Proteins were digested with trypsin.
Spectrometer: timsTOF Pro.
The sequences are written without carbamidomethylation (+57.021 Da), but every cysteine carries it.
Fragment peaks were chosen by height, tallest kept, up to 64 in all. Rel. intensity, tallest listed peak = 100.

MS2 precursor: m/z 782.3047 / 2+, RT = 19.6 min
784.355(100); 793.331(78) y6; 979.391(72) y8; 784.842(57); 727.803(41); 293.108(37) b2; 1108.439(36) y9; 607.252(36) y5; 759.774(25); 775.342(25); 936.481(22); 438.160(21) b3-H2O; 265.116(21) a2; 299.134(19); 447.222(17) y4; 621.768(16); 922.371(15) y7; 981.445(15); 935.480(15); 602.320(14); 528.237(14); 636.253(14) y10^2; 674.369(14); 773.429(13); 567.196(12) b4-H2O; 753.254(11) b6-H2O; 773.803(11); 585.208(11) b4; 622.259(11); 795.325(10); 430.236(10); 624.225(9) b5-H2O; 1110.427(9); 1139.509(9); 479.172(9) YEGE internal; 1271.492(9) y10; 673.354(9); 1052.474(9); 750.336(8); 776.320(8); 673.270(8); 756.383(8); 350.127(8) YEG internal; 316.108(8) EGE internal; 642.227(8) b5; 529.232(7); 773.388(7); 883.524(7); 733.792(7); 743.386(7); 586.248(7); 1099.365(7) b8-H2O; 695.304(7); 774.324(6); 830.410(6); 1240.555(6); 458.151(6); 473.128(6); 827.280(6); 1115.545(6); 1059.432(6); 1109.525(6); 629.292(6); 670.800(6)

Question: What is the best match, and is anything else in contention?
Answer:
1. EYYEGEWCGSQR: 99%
Probably co-isolated: AVDNQVYVATASPAR (2+), giving y4 430.236, b5 528.237, y6 602.320, y7 673.354, y9 935.480